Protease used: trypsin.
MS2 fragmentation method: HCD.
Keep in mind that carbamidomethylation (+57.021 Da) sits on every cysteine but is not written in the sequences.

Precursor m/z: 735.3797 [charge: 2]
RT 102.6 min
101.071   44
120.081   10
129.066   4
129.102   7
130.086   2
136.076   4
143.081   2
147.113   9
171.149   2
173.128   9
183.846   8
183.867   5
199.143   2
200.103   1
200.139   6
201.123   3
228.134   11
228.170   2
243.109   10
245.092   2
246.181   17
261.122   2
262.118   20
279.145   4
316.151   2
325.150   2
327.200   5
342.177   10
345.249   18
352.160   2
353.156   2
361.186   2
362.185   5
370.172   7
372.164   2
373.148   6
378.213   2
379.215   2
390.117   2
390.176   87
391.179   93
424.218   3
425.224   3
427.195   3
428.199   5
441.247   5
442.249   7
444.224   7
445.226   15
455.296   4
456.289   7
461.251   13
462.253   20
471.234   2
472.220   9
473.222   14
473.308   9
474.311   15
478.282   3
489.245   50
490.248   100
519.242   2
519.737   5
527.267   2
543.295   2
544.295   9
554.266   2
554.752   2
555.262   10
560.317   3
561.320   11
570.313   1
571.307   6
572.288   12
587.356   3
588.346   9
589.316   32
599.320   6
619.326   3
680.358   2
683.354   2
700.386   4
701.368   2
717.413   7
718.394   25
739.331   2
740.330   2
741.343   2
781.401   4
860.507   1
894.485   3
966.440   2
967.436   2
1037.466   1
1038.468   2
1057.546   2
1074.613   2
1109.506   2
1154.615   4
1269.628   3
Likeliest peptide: TVDPYLTFELSGK - 90%
Mods: none | Molecular formula: C68H104N14O22 | Theoretical neutral mass: 1468.7450 Da | Error: -0.1 ppm | Bonds covered: 7 of 12 | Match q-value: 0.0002 | Neutral mass: 1468.745 Da | Order not fixed by the main ion series: T1-V2, F8-G12
Ions assigned: 147.113 is y1; 680.358 is y6; 781.401 is y7; 894.485 is y8; 1057.546 is y9; 1154.615 is y10; 1269.628 is y11; 201.123 is b2; 316.151 is b3; 129.102 is y1-H2O; 130.086 is y1-NH3; 173.128 is a2; 120.081 is immonium F; 136.076 is immonium Y